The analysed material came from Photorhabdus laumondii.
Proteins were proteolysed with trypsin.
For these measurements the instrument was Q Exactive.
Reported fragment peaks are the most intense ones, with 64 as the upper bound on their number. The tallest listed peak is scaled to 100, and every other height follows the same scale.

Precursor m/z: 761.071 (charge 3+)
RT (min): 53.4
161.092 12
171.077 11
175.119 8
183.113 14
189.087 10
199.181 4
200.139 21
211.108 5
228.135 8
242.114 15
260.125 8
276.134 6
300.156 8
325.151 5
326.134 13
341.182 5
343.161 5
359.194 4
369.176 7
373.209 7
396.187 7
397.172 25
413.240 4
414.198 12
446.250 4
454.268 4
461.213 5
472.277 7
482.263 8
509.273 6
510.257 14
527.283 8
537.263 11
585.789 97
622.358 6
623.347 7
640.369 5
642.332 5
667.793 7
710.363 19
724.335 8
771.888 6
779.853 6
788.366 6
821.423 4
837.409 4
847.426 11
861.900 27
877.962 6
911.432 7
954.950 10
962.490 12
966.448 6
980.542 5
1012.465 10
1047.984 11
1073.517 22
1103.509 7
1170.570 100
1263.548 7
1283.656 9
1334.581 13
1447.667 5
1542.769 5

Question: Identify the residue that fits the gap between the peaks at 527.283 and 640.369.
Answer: Here the gap is 113.086, a match for leucine or isoleucine (L/I) with its residue mass of 113.084.

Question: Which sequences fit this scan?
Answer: QVDAIIVSTALPPEHPFYQR
Chance of being right: 99%

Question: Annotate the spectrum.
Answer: 161.09 = internal-ST-CO; 171.08 = internal-ST-H2O; 175.12 = y1; 189.09 = internal-ST; 200.14 = a2; 211.11 = b2-NH3; 228.14 = b2; 242.11 = internal-STA-H2O; 260.13 = internal-STA; 300.16 = internal-DAI; 325.15 = b3-H2O; 326.13 = b3-NH3; 343.16 = b3; 359.19 = internal-VSTA; 373.21 = internal-STAL; 396.19 = b4-H2O; 397.17 = b4-NH3; 413.24 = internal-DAII; 414.20 = b4; 461.21 = internal-PPEH; 509.27 = b5-H2O; 510.26 = b5-NH3; 527.28 = b5; 537.26 = y8++; 585.79 = y9++; 622.36 = b6-H2O; 640.37 = b6; 642.33 = y10++; 710.36 = y5; 771.89 = y13++; 821.42 = y14++; 847.43 = y6; 877.96 = y15++; 980.54 = b10-H2O; 1073.52 = y8; 1170.57 = y9; 1283.66 = y10; 1542.77 = y13

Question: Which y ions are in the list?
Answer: y1, y5, y6, y8, y9, y10, y13, y14 and y15.